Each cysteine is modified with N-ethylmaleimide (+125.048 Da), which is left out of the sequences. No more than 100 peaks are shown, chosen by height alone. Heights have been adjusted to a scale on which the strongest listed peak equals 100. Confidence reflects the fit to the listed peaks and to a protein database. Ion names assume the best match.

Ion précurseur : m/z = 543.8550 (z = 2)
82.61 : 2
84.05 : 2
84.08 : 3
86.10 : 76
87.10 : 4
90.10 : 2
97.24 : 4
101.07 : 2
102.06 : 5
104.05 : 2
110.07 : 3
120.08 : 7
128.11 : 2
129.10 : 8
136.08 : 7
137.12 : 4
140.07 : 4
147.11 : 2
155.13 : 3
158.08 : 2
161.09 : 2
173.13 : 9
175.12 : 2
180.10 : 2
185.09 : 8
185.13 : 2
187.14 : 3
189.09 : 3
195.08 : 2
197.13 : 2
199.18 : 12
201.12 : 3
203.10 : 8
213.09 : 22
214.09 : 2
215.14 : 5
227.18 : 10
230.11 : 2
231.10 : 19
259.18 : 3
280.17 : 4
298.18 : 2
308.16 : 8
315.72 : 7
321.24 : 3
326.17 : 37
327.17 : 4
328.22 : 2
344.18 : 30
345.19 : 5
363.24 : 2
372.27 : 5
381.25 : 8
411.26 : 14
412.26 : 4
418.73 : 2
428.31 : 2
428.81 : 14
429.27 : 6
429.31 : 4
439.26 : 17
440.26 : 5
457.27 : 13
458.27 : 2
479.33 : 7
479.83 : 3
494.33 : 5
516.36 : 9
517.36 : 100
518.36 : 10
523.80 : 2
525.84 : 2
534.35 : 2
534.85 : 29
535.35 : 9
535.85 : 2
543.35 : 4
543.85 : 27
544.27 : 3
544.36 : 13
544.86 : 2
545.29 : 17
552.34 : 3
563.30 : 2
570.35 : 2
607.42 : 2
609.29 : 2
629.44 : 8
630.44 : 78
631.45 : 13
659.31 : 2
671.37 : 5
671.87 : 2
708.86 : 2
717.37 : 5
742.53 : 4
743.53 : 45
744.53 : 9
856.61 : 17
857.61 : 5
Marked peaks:
- 630.44: y5
- 86.10: imm L/I
- 743.53: y6
- 326.17: b3-H2O
- 344.18: b3
- 534.85: parent-H2O^2
- 543.85: parent^2
- 213.09: internal-ET-H2O
- 231.10: internal-ET
- 439.26: b4-H2O
- 411.26: internal-TIVP
- 544.36: parent^2 iso1
- 457.27: b4
- 631.45: y5 iso1
- 535.35: parent-H2O^2 iso1
- 744.53: y6 iso1
- 203.10: internal-ET-CO
- 315.72: y5^2
- 429.27: a4
- 102.06: imm E
- 372.27: y6^2
- 345.19: b3 iso1
- 440.26: b4-H2O iso1
- 215.14: a2
- 327.17: b3-H2O iso1
- 87.10: imm L/I iso1
- 137.12: y1-H2O
- 412.26: internal-TIVP iso1
- 155.13: y1
- 535.85: parent-H2O^2 iso2
- 363.24: internal-VPR[Label:13C(6)15N(4)]
- 458.27: b4 iso1
- 84.05: imm E-H2O
- 214.09: internal-ET-H2O iso1
- 544.86: parent^2 iso2
- 197.13: internal-VP
Best candidate: LETIVPR[Label:13C(6)15N(4)]LK[Label:13C(6)15N(2)] - favoured; ELTIVPR[Label:13C(6)15N(4)]LK[Label:13C(6)15N(2)] - outside chance
Observed mass: 1085.695 Da

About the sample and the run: This one is from Drosophila melanogaster. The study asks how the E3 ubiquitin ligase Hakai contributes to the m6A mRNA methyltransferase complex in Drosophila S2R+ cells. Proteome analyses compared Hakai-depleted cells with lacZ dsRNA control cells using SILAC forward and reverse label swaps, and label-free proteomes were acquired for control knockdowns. Sample details: strain: S2R+; material: cells; silac mix: Hakai knockdown (heavy) vs lacZ control knockdown (light), forward. Cleaved with trypsin. Data were collected with HCD fragmentation on Q Exactive Plus.